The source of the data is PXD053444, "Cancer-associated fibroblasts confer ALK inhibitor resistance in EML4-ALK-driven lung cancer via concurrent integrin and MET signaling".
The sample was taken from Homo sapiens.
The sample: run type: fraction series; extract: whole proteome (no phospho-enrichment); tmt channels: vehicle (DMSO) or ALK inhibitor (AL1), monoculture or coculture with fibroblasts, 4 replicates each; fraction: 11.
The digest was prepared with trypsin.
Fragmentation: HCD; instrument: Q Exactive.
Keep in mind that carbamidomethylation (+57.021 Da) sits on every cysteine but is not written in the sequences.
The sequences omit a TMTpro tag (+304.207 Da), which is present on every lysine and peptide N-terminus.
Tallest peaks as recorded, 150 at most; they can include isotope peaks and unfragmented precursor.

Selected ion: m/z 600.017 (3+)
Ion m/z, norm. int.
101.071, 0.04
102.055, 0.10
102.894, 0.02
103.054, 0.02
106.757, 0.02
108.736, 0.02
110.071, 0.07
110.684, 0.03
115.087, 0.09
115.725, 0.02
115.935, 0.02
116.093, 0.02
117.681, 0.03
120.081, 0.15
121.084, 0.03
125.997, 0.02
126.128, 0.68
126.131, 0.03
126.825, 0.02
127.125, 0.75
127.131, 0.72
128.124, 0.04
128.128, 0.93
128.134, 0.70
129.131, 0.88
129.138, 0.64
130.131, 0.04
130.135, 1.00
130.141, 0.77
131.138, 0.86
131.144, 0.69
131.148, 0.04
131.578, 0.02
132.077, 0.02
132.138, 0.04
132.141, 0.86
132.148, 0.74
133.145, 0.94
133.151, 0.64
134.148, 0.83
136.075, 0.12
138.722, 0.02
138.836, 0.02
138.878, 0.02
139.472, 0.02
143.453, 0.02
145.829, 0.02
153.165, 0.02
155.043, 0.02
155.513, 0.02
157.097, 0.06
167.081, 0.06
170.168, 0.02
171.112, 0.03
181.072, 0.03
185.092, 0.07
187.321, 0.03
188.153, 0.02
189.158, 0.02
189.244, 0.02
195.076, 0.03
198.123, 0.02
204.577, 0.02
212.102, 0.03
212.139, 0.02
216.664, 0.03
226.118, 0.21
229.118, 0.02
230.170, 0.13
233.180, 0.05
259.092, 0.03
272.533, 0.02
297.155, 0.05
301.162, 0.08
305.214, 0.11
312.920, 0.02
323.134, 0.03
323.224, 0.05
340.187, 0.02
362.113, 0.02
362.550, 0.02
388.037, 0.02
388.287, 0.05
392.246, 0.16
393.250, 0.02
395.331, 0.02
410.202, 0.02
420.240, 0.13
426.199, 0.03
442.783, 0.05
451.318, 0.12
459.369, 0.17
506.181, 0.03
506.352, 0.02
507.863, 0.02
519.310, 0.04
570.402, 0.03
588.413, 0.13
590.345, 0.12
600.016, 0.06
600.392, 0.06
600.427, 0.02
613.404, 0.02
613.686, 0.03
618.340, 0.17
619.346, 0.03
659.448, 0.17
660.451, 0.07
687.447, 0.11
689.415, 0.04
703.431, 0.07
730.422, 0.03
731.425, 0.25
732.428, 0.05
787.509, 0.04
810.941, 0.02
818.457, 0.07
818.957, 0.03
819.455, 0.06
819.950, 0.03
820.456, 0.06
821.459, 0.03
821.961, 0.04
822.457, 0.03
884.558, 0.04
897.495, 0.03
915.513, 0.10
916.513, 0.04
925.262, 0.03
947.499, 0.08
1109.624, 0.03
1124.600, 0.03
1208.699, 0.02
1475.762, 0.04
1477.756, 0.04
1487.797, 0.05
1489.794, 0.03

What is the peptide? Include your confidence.
DVAVEEFPRK - confident, 99%

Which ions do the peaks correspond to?
- y1, 451.318
- y6, 1109.624
- y7, 1208.699
- b1, 420.240
- b2, 519.310
- b3, 590.345
- b4, 689.415
- b5, 818.457
- b6, 947.499
- y3-NH3, 687.447
- a1, 392.246
- prec+++, 600.016
- imm(E), 102.055
- imm(F), 120.081
- intact tag, 305.214
- reporter ion, 126.128
- reporter ion, 126.131
- reporter ion, 127.125
- reporter ion, 127.131
- reporter ion, 128.124
- reporter ion, 128.128
- reporter ion, 128.134
- reporter ion, 129.131
- reporter ion, 129.138
- reporter ion, 130.131
- reporter ion, 130.135
- reporter ion, 130.141
- reporter ion, 131.138
- reporter ion, 131.144
- reporter ion, 131.148
- reporter ion, 132.138
- reporter ion, 132.141
- reporter ion, 132.148
- reporter ion, 133.145
- reporter ion, 133.151
- reporter ion, 134.148
- imm(F) 13C, 121.084
- a1 13C, 393.250
- b5 13C, 819.455
- b5 13C2, 820.456
- b5 13C3, 821.459

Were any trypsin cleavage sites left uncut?
The sequence shows 1: after R9.